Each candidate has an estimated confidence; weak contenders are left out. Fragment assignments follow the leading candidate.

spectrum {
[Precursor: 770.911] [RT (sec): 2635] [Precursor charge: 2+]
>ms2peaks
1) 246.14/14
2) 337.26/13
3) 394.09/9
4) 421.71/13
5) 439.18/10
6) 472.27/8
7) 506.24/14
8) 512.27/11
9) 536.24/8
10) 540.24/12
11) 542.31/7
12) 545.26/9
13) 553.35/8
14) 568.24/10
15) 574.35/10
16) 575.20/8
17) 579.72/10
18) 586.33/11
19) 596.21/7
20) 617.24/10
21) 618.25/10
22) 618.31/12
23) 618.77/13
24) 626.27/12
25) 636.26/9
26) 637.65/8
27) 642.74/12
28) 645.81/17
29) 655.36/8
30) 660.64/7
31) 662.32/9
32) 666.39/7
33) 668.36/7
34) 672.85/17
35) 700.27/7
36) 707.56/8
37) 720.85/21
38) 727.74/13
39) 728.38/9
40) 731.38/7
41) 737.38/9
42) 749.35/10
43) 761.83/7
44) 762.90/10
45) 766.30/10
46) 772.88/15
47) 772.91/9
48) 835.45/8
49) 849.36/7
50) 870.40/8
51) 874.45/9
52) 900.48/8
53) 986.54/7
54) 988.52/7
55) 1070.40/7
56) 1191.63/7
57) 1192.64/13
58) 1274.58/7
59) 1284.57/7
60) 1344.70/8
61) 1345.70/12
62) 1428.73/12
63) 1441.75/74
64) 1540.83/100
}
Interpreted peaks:
y13++ 672.85
y9 986.54
y13 1344.70
y13 isotope 1345.70
y14 1441.75
precursor 1540.83
Match: VPPGGFIAMAQPLKD
How sure: 70%
Could also be: another sequence or form (30%)

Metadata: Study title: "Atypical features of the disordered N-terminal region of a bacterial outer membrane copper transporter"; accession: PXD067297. The sample originates from Caulobacter vibrioides NA1000. Experimental condition: strain: NA1000; medium: PYE. enzyme=trypsin. Instrument = timsTOF Pro.